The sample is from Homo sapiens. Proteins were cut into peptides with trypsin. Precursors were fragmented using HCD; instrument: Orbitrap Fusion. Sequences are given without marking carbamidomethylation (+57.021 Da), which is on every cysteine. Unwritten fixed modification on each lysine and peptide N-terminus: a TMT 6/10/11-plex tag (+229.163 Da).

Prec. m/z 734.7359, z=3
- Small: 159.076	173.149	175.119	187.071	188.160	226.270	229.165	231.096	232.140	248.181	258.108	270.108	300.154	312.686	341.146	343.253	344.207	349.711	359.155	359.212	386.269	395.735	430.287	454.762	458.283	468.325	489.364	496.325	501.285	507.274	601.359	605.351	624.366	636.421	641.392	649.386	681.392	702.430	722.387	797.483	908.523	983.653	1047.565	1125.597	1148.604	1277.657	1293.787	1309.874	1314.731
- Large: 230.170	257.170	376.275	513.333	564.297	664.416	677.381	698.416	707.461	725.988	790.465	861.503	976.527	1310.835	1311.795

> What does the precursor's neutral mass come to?
From (m/z − 1.00728) × 3 we get 2201.186 Da.

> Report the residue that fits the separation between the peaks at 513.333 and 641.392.
That is a gap of 128.059, so it matches glutamine (Q) (residue mass 128.059).

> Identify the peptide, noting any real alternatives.
NYGILADATEQVGQHK - very high

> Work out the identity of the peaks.
376.28 y(1) | 513.33 y(2) | 257.17 y(2)^2 | 641.39 y(3) | 698.42 y(4) | 349.71 y(4)^2 | 797.48 y(5) | 507.27 b(2) | 564.30 b(3) | 677.38 b(4) | 790.47 b(5) | 861.50 b(6) | 976.53 b(7) | 1047.57 b(8) | 1148.60 b(9) | 1277.66 b(10) | 624.37 y(3)-17 | 312.69 y(3)-17^2 | 681.39 y(4)-17 | 454.76 y(6)-17^2 | 649.39 a(4) | 159.08 internal AD-28 | 187.07 internal AD | 231.10 internal TE | 258.11 internal EQ | 300.15 internal LAD | 341.15 internal TEQ-18 | 359.16 internal TEQ | 230.17 tag ion

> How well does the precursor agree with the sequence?
That is an error of +0.6 ppm, since the calculated m/z is 734.7355.

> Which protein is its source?
Apoptosis inhibitor 5 (API5, Q9BZZ5), residues 10 to 25.

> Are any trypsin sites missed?
No.

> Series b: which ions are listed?
b2, b3, b4, b5, b6, b7, b8, b9 and b10.